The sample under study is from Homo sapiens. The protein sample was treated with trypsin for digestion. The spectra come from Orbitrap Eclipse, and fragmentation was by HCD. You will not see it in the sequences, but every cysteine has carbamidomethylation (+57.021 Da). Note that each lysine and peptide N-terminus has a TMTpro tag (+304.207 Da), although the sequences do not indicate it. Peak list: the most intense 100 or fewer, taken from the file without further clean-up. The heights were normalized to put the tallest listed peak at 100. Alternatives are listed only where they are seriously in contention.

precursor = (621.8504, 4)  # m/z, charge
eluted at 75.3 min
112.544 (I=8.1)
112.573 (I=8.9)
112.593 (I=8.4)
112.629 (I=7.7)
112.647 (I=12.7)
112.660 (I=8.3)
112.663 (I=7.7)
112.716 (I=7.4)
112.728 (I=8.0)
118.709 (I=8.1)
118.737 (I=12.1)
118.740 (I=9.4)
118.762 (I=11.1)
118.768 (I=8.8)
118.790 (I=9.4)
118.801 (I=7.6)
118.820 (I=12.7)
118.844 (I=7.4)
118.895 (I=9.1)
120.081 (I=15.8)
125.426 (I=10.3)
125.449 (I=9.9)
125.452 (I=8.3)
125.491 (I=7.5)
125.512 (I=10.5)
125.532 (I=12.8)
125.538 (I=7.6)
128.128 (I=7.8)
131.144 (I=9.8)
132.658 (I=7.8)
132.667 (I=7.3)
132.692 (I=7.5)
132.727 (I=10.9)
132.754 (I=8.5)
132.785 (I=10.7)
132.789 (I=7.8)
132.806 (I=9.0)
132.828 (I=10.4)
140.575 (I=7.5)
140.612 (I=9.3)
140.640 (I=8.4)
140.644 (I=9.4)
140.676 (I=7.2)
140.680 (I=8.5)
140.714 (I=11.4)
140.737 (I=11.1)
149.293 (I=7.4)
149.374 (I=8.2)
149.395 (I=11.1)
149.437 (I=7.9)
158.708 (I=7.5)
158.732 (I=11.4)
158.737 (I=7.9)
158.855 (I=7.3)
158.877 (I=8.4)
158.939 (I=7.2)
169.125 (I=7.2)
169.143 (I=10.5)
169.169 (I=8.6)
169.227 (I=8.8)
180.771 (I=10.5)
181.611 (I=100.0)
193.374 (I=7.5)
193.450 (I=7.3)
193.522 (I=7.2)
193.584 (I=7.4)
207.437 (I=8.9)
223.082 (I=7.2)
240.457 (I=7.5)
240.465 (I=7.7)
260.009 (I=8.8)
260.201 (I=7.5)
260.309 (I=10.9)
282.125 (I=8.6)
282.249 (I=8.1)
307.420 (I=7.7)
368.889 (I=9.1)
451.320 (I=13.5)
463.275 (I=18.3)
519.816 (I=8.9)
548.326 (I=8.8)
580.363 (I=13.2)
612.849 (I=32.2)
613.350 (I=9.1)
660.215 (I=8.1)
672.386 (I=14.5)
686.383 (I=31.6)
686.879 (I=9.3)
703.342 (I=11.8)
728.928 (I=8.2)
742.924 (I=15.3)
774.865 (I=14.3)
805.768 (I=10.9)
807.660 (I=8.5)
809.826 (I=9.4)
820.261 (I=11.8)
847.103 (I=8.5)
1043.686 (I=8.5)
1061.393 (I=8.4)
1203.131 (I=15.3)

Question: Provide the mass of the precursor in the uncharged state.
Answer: 2483.372 Da, which is the difference m/z − 1.00728 multiplied by 4.

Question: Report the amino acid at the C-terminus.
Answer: K (lysine).

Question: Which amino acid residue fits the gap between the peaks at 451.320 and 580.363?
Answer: A difference of 129.043 is observed; it matches glutamate (E), residue mass 129.043.

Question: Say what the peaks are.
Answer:
ion	m/z
y(1) +K	451.320
y(2) +E	580.363
b(5) 2+	463.275
b(6) 2+ +L	519.816
b(7) 2+ +G	548.326
b(8) 2+ +E	612.849
b(9) 2+ +F	686.383
b(10) 2+ +I	742.924
immonium F	120.081
reporter ion	128.128
reporter ion	131.144
b(8) 2+ iso1	613.350
b(9) 2+ iso1	686.879

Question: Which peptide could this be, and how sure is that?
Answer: LLQEHLGEFIFLCEK
ID confidence: 0.99
Also possible: nothing close

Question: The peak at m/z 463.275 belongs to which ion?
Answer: The peak at m/z 463.275 belongs to b(5) 2+, i.e. the first 5 residues (LLQEH), charge 2+.